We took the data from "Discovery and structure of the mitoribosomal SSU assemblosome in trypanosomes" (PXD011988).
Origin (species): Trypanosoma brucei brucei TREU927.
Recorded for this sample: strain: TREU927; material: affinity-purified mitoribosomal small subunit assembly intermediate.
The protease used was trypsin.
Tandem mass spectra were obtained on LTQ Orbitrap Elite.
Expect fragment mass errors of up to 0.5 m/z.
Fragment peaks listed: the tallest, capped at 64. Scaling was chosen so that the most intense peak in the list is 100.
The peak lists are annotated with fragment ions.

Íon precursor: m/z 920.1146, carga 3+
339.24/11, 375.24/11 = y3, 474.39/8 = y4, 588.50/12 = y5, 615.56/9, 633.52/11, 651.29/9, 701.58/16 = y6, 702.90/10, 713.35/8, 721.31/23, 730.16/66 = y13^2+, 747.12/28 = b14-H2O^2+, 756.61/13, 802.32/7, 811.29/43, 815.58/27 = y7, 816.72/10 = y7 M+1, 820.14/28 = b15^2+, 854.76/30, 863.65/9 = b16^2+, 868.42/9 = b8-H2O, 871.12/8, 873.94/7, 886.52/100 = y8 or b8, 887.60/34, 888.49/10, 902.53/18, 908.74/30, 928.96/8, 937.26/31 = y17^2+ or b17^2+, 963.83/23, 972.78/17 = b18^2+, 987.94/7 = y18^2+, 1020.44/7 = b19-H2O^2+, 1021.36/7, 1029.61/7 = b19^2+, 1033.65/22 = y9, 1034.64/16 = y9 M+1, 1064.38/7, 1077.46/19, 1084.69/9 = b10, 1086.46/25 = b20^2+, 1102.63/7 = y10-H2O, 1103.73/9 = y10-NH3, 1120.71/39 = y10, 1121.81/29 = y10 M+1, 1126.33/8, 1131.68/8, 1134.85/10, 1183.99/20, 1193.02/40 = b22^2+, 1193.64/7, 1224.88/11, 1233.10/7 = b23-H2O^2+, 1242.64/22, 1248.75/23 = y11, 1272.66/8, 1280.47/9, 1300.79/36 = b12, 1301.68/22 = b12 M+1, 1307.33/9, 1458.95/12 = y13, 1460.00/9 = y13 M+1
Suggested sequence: SIM(ox)DHANTPTSEPLQSFANINVVEK - very strong
PTMs: oxidation on M3; Calculated monoisotopic mass: 2757.3280 Da; Error: -2.2 ppm; Matched intensity: 61%; From protein: Pentacotripeptide-repeat region of PRORP domain-containing protein (Tb03.5L5.360, Q580V1); Location: 323-347; Protein's organism: Trypanosoma brucei